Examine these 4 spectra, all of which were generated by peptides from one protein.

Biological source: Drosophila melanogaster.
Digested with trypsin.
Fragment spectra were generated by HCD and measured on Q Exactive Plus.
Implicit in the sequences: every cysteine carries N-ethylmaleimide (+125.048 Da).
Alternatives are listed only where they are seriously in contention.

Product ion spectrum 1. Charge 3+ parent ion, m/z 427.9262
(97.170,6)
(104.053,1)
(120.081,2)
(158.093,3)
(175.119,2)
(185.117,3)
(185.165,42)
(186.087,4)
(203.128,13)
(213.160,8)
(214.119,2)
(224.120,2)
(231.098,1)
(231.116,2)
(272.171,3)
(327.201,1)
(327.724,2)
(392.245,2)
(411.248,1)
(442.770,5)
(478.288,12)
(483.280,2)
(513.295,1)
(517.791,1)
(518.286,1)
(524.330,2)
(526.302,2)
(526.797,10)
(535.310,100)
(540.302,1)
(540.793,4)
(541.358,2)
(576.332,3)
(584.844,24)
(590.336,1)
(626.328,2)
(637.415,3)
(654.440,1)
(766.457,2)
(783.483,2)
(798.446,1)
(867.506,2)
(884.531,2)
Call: LVNATELIRPR [very high, 99%]
Peaks accounted for: y1-NH3+ (158.093); y1+ (175.119); a2+ (185.165); int(NA) (186.087); b2+ (213.160); int(VN) (214.119); int(TE) (231.098); y2+ (272.171); b3+ (327.201); y5++ (327.724); y6++ (392.245); y3-NH3+ (411.248); y7++ (442.770); y8++ (478.288); y4-NH3+ (524.330); y9-H2O++ (526.302); y9-NH3++ (526.797); y9++ (535.310); y4+ (541.358); y10-NH3++ (576.332); y10++ (584.844); y5-NH3+ (637.415); y5+ (654.440); y6-NH3+ (766.457); y6+ (783.483); y7-NH3+ (867.506); y7+ (884.531)

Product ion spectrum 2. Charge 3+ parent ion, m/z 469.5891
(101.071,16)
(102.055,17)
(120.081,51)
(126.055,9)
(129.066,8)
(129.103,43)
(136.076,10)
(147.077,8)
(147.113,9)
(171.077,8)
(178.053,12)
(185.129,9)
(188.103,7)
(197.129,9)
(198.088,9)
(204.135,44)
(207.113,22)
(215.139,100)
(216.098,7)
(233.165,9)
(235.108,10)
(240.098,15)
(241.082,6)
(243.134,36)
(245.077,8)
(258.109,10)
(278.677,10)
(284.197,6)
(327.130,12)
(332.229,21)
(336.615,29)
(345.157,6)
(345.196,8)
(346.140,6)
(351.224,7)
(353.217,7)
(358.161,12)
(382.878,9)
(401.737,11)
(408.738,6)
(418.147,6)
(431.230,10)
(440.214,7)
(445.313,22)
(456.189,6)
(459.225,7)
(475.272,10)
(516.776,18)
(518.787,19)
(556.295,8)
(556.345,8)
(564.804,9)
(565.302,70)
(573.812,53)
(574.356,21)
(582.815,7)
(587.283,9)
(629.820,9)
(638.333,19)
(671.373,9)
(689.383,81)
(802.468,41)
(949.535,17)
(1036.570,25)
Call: LEQSFIDELKGK [very high, 99%]
Peaks accounted for: Q immonium (101.071); E immonium (102.055); F immonium (120.081); y1-H2O+ (129.103); y1+ (147.113); int(QS-CO) (188.103); int(QS-H2O) (198.088); y2+ (204.135); int(SF-CO) (207.113); a2+ (215.139); int(QS) (216.098); int(SF) (235.108); int(EQ-H2O) (240.098); b2+ (243.134); int(DE) (245.077); int(EQ) (258.109); y5-H2O++ (278.677); y3+ (332.229); y6++ (345.196); int(IDE) (358.161); y7++ (401.737); b4-H2O+ (440.214); y4+ (445.313); y8++ (475.272); y9++ (518.787); y5-H2O+ (556.345); y10-H2O++ (573.812); y5+ (574.356); y10++ (582.815); b5-H2O+ (587.283); y11-H2O++ (638.333); y6-H2O+ (671.373); y6+ (689.383); y7+ (802.468); y8+ (949.535); y9+ (1036.570)

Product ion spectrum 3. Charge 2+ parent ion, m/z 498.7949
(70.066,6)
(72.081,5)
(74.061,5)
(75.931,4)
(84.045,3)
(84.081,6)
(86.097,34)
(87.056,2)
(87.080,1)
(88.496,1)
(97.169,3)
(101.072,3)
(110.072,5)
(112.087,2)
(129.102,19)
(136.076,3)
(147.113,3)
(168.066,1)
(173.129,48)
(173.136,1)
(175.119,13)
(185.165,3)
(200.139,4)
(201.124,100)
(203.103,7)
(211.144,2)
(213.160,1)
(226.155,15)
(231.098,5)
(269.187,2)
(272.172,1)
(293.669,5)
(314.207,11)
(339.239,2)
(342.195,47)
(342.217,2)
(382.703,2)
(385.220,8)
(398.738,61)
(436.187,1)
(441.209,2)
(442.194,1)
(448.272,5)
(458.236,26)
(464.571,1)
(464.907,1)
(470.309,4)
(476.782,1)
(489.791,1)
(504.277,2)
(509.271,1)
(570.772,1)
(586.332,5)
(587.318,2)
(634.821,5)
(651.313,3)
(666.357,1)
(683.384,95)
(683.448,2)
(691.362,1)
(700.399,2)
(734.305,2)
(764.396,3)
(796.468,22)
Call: TVLPKPGER [very high, 99%]
Peaks accounted for: P immonium (70.066); V immonium (72.081); a1+ (74.061); E-H2O immonium (84.045); K-NH3 immonium (84.081); L/I immonium (86.097); R-NH3 immonium (112.087); a2+ (173.129); y1+ (175.119); int(VL-CO) (185.165); b2+ (201.124); int(LP) (211.144); int(VL) (213.160); int(PK) (226.155); y5++ (293.669); b3+ (314.207); int(LPK) (339.239); y6++ (342.195); y7++ (398.738); y4-NH3+ (441.209); y8++ (448.272); y4+ (458.236); precursor-H2O++ (489.791); int(PKPGE) (509.271); y5+ (586.332); y6-NH3+ (666.357); y6+ (683.384); y7+ (796.468)

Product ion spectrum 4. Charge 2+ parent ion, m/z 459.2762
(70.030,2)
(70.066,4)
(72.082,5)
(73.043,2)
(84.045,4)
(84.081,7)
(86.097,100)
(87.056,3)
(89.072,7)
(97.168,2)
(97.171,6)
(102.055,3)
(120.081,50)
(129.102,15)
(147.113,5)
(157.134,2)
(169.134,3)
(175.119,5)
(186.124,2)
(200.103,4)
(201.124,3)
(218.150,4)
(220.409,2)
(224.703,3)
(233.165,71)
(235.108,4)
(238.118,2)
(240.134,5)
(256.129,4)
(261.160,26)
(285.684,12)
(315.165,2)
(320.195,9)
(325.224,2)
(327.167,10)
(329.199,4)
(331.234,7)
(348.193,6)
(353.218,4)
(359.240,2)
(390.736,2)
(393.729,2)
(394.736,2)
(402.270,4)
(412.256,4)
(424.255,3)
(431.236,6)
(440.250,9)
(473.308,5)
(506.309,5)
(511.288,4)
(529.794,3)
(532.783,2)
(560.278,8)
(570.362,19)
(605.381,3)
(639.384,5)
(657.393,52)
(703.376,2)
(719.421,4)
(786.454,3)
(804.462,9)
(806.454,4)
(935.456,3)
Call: LFSPAAIAK [very high, 99%]
Peaks accounted for: P immonium (70.066); K-NH3 immonium (84.081); L/I immonium (86.097); F immonium (120.081); y1-H2O+ (129.102); y1+ (147.113); y2-NH3+ (201.124); y2+ (218.150); a2+ (233.165); int(FS) (235.108); int(SPA-H2O) (238.118); int(PAA) (240.134); int(SPA) (256.129); b2+ (261.160); y6++ (285.684); a3+ (320.195); int(SPAA) (327.167); y7++ (329.199); y3+ (331.234); b3+ (348.193); int(PAAI) (353.218); y8-H2O++ (393.729); y4+ (402.270); int(PAAIA) (424.255); y5+ (473.308); y6+ (570.362); y7-H2O+ (639.384); y7+ (657.393); y8-H2O+ (786.454); y8+ (804.462)

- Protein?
  Methionine--tRNA ligase, cytoplasmic (MetRS, A1ZBE9).

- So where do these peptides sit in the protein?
  LFSPAAIAK (55-63), TVLPKPGER (246-254), LVNATELIRPR (416-426), LEQSFIDELKGK (797-808).

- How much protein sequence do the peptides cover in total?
  Of 1022 residues, they cover 41 (4%).